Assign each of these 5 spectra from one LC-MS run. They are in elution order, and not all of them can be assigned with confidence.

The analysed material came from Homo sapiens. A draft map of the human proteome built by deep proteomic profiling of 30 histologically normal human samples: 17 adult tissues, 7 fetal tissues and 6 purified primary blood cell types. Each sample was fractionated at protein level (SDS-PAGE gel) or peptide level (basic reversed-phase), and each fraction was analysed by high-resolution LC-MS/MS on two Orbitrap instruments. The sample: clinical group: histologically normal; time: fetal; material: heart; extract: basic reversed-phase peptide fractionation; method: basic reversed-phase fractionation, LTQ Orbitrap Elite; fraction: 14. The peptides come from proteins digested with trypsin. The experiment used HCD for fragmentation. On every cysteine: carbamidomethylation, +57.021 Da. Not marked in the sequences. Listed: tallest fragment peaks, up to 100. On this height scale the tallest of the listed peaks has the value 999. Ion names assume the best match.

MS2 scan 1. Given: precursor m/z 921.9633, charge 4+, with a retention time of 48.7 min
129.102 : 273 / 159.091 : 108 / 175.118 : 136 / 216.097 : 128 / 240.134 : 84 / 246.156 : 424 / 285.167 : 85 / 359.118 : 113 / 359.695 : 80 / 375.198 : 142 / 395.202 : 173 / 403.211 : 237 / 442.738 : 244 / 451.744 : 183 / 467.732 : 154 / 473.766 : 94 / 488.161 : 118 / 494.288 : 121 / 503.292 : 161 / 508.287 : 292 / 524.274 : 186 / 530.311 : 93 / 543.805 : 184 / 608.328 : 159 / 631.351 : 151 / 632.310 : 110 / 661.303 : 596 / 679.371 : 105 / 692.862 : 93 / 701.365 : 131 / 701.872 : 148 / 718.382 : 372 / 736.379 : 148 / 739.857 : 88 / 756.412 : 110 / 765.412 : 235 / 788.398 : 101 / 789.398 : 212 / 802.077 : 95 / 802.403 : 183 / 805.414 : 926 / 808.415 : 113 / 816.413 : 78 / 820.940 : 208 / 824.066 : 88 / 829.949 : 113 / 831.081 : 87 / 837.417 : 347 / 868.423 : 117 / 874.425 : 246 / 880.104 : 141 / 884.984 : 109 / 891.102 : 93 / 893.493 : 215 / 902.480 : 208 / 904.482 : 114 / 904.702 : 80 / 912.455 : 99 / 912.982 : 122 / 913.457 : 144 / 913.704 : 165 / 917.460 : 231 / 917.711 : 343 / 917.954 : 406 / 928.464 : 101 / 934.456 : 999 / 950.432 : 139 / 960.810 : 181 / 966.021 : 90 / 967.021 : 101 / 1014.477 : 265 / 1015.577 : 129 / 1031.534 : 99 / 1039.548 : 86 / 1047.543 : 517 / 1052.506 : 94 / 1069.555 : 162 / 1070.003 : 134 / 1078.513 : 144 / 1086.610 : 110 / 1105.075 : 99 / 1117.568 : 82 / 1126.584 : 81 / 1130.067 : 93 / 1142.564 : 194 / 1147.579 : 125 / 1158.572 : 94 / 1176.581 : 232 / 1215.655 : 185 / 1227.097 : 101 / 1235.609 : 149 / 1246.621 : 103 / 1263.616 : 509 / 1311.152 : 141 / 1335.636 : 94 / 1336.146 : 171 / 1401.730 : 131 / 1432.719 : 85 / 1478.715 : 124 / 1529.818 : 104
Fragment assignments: {"y1 +R": 175.118, "y2 +A": 246.156, "y3 +E": 375.198, "y4 +K": 503.292, "y5 +Q": 631.351, "y6 +S": 718.382, "y6^2+": 359.695, "y6^3+": 240.134, "y7 +S": 805.414, "y7^2+": 403.211, "y8 +E": 934.456, "y8^2+": 467.732, "y9 +L": 1047.543, "y9^2+": 524.274, "y10 +E": 1176.581, "y11 +S": 1263.616, "y11^2+": 632.310, "y13 +SQ": 1478.715, "y13^2+": 739.857, "y16^2+ +YEE": 950.432, "y17^2+ +K": 1014.477, "y18^2+ +Q": 1078.513, "y19^2+ +K": 1142.564, "y20^2+ +W": 1235.609, "y20^3+": 824.066, "y22^2+ +AE": 1335.636, "y23^3+ +L": 928.464, "b2 +QR": 285.167, "b5 +NFD": 661.303, "b6 +K": 789.398, "b6^2+": 395.202, "b7 +I": 902.480, "b7^2+": 451.744, "b8 +L": 1015.577, "b8^2+": 508.287, "b9 +A": 1086.610, "b9^2+": 543.805, "b10 +E": 1215.655, "b10^2+": 608.328, "b11 +W": 1401.730, "b11^2+": 701.365, "b12 +K": 1529.818, "b12^2+": 765.412, "b14^2+ +QK": 893.493, "b16^2+ +YE": 1039.548, "b17^3+ +E": 736.379, "b18^2+ +S": 1147.579, "b21^3+ +QSE": 880.104, "b23^3+ +LE": 960.810, "y7-NH3": 788.398, "y10-H2O": 1158.572, "y18-NH3^2+": 1070.003, "y20-NH3^2+": 1227.097, "b7-H2O^2+": 442.738, "b11-NH3^2+": 692.862, "b12-H2O^2+": 756.412, "b13-NH3^2+": 820.940, "b14-NH3^2+": 884.984, "b15-H2O^2+": 966.021, "b20-NH3^2+": 1246.621, "parent-H2O^4+": 917.460, "parent-NH3^4+": 917.711, "int(SQ)": 216.097, "imm(W)": 159.091, "b11^2+ M+1": 701.872, "parent-NH3^4+ M+1": 917.954, "y22^2+ M+1": 1336.146}
Peptide matches:
#1 QRNFDKILAEWKQKYEESQSELESSQKEAR (confidence 65%)
#2 RQNFDKILAEWKQKYEESQSELESSQKEAR (confidence 30%)

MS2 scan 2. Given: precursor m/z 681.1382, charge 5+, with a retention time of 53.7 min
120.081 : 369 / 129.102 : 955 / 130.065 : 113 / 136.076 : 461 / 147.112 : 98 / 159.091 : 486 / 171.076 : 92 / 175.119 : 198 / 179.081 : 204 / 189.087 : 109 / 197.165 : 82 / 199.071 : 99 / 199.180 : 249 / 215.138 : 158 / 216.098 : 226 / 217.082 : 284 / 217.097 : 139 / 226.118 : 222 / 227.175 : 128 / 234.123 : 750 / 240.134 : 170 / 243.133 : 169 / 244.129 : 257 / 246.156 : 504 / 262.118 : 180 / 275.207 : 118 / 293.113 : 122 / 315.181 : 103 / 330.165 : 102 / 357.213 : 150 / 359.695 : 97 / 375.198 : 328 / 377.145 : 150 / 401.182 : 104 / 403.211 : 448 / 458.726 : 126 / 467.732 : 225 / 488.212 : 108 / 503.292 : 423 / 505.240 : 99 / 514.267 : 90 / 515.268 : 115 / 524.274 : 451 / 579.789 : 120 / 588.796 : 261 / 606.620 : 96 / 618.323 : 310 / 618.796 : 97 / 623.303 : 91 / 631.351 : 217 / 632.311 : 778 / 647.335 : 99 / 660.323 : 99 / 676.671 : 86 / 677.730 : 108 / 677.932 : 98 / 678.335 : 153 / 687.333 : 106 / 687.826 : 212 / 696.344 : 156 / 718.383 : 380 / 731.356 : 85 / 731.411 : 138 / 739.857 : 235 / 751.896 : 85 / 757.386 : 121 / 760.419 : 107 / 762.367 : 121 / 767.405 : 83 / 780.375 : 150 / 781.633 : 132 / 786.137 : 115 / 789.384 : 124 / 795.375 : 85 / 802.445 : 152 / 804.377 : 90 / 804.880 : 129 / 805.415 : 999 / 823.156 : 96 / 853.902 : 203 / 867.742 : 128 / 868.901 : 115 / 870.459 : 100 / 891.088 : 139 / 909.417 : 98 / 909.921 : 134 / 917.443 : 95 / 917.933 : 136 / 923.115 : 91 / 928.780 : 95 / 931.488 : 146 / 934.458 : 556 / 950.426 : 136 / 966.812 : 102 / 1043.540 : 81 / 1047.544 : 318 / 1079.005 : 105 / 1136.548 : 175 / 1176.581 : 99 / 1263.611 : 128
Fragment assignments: {"y1 +R": 175.119, "y2 +A": 246.156, "y3 +E": 375.198, "y4 +K": 503.292, "y5 +Q": 631.351, "y6 +S": 718.383, "y6^2+": 359.695, "y6^3+": 240.134, "y7 +S": 805.415, "y7^2+": 403.211, "y8 +E": 934.458, "y8^2+": 467.732, "y9 +L": 1047.544, "y9^2+": 524.274, "y10 +E": 1176.581, "y10^2+": 588.796, "y11 +S": 1263.611, "y11^2+": 632.311, "y12^2+ +Q": 696.344, "y13^2+ +S": 739.857, "y14^2+ +E": 804.377, "y15^2+ +E": 868.901, "y16^2+ +Y": 950.426, "y18^2+ +Q(+0.98)K": 1079.005, "y19^3+ +K": 762.367, "y22^3+ +AEW": 891.088, "y23^3+ +L": 928.780, "b2 +NF": 262.118, "b3 +D": 377.145, "b4 +K": 505.240, "b5 +I": 618.323, "b6 +L": 731.411, "b7 +A": 802.445, "b8 +E": 931.488, "b12^2+": 751.896, "y8-H2O^2+": 458.726, "y9-H2O^2+": 515.268, "y10-H2O^2+": 579.789, "y11-H2O^2+": 623.303, "y12-H2O^2+": 687.333, "y12-NH3^2+": 687.826, "y14-H2O^2+": 795.375, "b4-NH3": 488.212, "a2": 234.123, "parent-NH3^5+": 677.730, "int(ES-CO)": 189.087, "int(ES-H2O)": 199.071, "int(IL-CO)": 199.180, "int(EL-CO)": 215.138, "int(SQ)": 216.098, "int(ES)": 217.082, "int(IL)": 227.175, "int(EL)": 243.133, "int(DK)": 244.129, "int(YE)": 293.113, "int(WK)": 315.181, "int(SEL)": 330.165, "int(DKI)": 357.213, "imm(F)": 120.081, "imm(Y)": 136.076, "imm(W)": 159.091, "parent-NH3^5+ M+1": 677.932, "y14^2+ M+1": 804.880}
Peptide matches:
#1 NFDKILAEWKQ(+0.98)KYEESQSELESSQKEAR (confidence 75%)
#2 NFDKILAEWKQKYEESQSELESSQKEAR via the M+1 peak (confidence 25%)

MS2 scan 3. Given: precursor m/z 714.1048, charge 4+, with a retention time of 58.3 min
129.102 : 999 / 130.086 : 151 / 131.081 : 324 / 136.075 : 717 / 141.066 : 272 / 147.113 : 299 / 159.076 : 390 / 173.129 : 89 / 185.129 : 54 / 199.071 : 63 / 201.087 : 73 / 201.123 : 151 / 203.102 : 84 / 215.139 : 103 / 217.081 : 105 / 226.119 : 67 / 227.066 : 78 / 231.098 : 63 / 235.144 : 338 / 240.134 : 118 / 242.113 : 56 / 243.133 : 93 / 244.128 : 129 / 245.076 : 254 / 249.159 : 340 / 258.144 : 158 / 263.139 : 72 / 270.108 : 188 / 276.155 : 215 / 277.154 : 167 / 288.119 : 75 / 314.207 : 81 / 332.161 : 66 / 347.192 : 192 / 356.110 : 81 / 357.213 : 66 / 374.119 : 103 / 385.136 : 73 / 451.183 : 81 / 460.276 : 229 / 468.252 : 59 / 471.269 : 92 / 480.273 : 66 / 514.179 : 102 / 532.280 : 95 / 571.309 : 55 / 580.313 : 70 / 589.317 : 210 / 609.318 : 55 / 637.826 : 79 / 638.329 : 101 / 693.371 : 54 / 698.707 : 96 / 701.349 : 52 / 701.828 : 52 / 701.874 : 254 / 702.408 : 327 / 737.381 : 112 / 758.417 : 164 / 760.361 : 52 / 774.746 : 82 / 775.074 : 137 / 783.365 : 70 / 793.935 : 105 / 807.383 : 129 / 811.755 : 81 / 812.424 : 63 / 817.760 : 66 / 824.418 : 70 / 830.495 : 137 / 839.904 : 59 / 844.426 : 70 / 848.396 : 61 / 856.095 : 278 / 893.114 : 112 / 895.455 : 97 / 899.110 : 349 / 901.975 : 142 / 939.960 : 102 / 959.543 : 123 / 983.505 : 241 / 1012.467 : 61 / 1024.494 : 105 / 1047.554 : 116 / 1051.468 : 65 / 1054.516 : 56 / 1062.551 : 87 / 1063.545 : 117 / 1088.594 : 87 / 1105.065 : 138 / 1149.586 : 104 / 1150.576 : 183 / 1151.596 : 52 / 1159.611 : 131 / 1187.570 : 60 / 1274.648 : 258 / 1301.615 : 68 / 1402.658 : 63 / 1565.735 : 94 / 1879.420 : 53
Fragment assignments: {"y1 +K": 147.113, "y2 +E": 276.155, "y3 +A": 347.192, "y4 +L": 460.276, "y5 +E": 589.317, "y6 +L": 702.408, "y7 +K": 830.495, "y8 +E": 959.543, "y8^2+": 480.273, "y9 +Q(+0.98)": 1088.594, "y10 +A": 1159.611, "y10^2+": 580.313, "y11 +D": 1274.648, "y11^2+": 637.826, "y12^2+ +K": 701.874, "y12^3+": 468.252, "y13^2+ +L": 758.417, "y14^2+ +A": 793.935, "y16^2+ +SE": 901.975, "y17^2+ +Y": 983.505, "y18^2+ +K": 1047.554, "y18^3+": 698.707, "y19^2+ +D": 1105.065, "y20^3+ +L": 774.746, "y21^3+ +E": 817.760, "y22^3+ +D": 856.095, "y23^3+ +E": 899.110, "b2 +GT": 159.076, "b3 +E": 288.119, "b9": 1051.468, "y1-H2O": 129.102, "y1-NH3": 130.086, "y2-H2O": 258.144, "y5-H2O": 571.309, "y8-H2O^2+": 471.269, "b2-H2O": 141.066, "b3-H2O": 270.108, "b4-H2O": 385.136, "b5-H2O": 514.179, "a2": 131.081, "int(AL)": 185.129, "int(SE-H2O)": 199.071, "int(EA)": 201.087, "int(TE-CO)": 203.102, "int(EL-CO)": 215.139, "int(SE)": 217.081, "int(ED-H2O)": 227.066, "int(TE)": 231.098, "int(EL)": 243.133, "int(DK)": 244.128, "int(ED)": 245.076, "int(EDE-H2O)": 356.110, "int(LDK)": 357.213, "int(EDE)": 374.119, "int(YSEA)": 451.183, "imm(Y)": 136.075, "y11^2+ M+1": 638.329, "y20^3+ M+1": 775.074}
Peptide matches:
#1 GTEDELDKYSEALKDAQ(+0.98)EKLELAEK (confidence 99%)
Precursor error: +3.0 ppm

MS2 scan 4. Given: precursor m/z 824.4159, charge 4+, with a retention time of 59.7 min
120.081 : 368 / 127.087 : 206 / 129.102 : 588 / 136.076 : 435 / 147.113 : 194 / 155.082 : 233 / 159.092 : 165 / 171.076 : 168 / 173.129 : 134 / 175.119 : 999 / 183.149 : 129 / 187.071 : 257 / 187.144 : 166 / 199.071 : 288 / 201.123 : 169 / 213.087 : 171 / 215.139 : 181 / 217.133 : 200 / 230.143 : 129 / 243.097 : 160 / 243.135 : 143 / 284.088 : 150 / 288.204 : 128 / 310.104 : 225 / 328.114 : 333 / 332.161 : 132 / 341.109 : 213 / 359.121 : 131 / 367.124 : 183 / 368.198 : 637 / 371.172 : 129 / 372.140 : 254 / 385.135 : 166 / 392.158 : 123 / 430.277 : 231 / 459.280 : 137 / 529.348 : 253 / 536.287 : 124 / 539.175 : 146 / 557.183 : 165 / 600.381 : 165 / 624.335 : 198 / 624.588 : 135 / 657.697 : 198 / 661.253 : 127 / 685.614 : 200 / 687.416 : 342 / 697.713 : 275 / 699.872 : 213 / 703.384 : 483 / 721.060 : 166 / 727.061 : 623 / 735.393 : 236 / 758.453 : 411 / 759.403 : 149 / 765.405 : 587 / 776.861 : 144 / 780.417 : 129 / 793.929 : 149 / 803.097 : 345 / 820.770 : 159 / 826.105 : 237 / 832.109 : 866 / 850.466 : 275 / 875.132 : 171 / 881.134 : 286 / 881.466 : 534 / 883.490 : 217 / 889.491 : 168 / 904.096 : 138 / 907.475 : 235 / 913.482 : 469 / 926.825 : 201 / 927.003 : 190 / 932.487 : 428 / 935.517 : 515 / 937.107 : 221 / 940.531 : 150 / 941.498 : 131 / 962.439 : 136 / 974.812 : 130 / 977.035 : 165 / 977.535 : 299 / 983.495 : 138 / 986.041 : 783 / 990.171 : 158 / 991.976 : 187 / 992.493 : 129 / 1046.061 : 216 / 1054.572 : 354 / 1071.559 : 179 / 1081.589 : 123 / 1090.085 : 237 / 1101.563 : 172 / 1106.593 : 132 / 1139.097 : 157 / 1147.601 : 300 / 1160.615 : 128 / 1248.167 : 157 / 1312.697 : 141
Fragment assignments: {"y1 +R": 175.119, "y3 +QR": 459.280, "y3^2+": 230.143, "y5 +FE": 735.393, "y5^2+": 368.198, "y12^2+": 793.929, "y13^2+ +L": 850.466, "y15^2+ +GL": 935.517, "y16^2+ +T": 986.041, "y16^3+": 657.697, "y17^2+ +H": 1054.572, "y17^3+": 703.384, "y18^2+ +A": 1090.085, "y18^3+": 727.061, "y19^2+ +D": 1147.601, "y19^3+": 765.405, "y20^3+ +I": 803.097, "y21^3+ +S": 832.109, "y22^3+ +F": 881.134, "y23^3+ +P": 913.482, "y24^3+ +G": 932.487, "b2 +(-17.03)-QS": 199.071, "b3 +E": 328.114, "b4 +G": 385.135, "b6 +DG": 557.183, "y15-NH3^2+": 927.003, "y16-H2O^2+": 977.035, "y16-NH3^2+": 977.535, "y17-NH3^2+": 1046.061, "y19-NH3^2+": 1139.097, "b3-H2O": 310.104, "b4-H2O": 367.124, "b6-H2O": 539.175, "a2": 171.076, "int(GP-CO)": 127.087, "int(GP)": 155.082, "int(SI-CO)": 173.129, "int(EG)": 187.071, "int(SI)": 201.123, "int(LE-CO)": 215.139, "int(LE)": 243.135, "int(PFS)": 332.161, "int(EGDG)": 359.121, "imm(F)": 120.081, "y22^3+ M+1": 881.466}
Peptide matches:
#1 (-17.03)-QSEGDGPFSIDAHTGLLQLERPLDFEQRR (confidence 99%)
Precursor error: +8.5 ppm | From protein: Protocadherin-16 (DCHS1, Q96JQ0)

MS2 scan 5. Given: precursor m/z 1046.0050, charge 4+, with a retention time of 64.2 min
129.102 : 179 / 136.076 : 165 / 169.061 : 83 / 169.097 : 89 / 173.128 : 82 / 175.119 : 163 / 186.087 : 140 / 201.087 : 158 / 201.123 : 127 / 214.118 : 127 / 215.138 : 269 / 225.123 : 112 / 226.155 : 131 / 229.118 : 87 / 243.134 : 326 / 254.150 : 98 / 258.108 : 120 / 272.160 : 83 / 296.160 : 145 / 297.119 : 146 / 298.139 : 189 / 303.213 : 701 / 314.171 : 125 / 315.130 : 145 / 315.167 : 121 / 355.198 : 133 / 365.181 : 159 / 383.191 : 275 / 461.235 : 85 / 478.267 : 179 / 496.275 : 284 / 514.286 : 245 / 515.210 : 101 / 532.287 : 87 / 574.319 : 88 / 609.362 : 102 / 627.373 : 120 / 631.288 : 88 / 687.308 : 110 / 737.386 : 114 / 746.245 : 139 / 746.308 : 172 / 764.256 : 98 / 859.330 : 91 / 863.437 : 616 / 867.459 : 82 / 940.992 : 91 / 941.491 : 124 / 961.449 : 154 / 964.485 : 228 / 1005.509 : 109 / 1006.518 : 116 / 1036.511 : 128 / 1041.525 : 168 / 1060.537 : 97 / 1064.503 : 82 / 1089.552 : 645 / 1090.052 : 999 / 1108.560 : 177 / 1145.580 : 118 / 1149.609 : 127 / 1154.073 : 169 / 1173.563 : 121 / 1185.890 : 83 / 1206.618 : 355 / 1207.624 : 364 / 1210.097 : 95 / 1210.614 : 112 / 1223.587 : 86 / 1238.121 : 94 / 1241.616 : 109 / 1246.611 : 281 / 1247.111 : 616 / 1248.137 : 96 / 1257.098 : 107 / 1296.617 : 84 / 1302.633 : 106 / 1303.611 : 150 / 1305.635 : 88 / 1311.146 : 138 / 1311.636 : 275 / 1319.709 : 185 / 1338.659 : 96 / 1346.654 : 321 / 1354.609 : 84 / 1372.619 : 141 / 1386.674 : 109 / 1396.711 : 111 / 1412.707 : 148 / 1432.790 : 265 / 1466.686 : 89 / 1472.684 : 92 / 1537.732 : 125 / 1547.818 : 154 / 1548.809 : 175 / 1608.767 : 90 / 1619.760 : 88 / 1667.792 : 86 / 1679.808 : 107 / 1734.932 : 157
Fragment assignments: {"y1 +R": 175.119, "y2 +K": 303.213, "y4 +ND": 532.287, "y7 +PYA": 863.437, "y8 +T": 964.485, "y10 +GK": 1149.609, "y11 +G": 1206.618, "y12 +L": 1319.709, "y13 +L": 1432.790, "y13^3+": 478.267, "y14 +D": 1547.818, "y15^2+ +W": 867.459, "y16^2+ +F": 940.992, "y17^2+ +E": 1005.509, "y19^2+ +PA": 1089.552, "y20^2+ +E": 1154.073, "y22^2+ +GQ": 1246.611, "y23^2+ +E": 1311.146, "y24^2+ +A": 1346.654, "b2 +EL": 243.134, "b3 +A": 314.171, "b5 +SL": 514.286, "b6 +L": 627.373, "y23-NH3^2+": 1302.633, "b2-H2O": 225.123, "b3-H2O": 296.160, "b4-H2O": 383.191, "b5-H2O": 496.275, "b6-H2O": 609.362, "b13-H2O": 1372.619, "a2": 215.138, "int(PA)": 169.097, "int(SL-CO)": 173.128, "int(GQ)": 186.087, "int(AE)": 201.087, "int(SL)": 201.123, "int(DL)": 229.118, "int(LAS-H2O)": 254.150, "int(QE)": 258.108, "int(LAS)": 272.160, "int(EGQ-H2O)": 297.119, "int(EPA)": 298.139, "int(EGQ)": 315.130, "int(NTV)": 315.167, "int(PAEFW)": 631.288, "imm(Y)": 136.076, "y16^2+ M+1": 941.491, "y19^2+ M+1": 1090.052, "y11 M+1": 1207.624, "y22^2+ M+1": 1247.111, "y23^2+ M+1": 1311.636, "y14 M+1": 1548.809}
Peptide matches:
#1 ELASLLCDGSENTVAEGQEPAEFWDLLGGKTPYANDKR (confidence 99%)
Precursor error: +5.1 ppm | From protein: Advillin (AVIL, O75366)